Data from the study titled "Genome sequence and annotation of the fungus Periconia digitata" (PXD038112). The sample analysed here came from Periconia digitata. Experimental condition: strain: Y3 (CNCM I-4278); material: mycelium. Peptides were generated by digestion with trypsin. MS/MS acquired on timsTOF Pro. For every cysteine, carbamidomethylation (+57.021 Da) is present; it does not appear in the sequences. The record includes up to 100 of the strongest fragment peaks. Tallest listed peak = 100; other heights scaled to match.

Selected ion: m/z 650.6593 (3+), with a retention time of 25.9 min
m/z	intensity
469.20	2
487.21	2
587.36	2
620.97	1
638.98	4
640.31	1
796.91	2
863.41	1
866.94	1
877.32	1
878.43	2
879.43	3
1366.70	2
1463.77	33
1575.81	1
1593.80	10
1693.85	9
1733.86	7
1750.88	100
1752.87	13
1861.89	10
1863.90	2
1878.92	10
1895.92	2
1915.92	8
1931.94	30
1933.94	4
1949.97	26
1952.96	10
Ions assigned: 1366.70 = y12, 1463.77 = y13 +P, 796.91 = y14(2+) +E, 1693.85 = y15 +T, 1750.88 = y16 +G, 1878.92 = y17 +Q, 487.21 = b5, 1733.86 = y16-17, 866.94 = y16-18(2+), 1861.89 = y17-17, 469.20 = b5-18, 1949.97 = prec
Candidate: AQGTEPITFKPGMMVQSK (probable, 90%)
PTMs: none; Chemical formula: C85H140N22O26S2; Precursor error: -9.7 ppm; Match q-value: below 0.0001; Protein: Cytochrome c oxidase polypeptide V (PDIGIT_LOCUS4177, A0A9W4U897); Location: 161-178; Order not shown by the fragments: I7-K18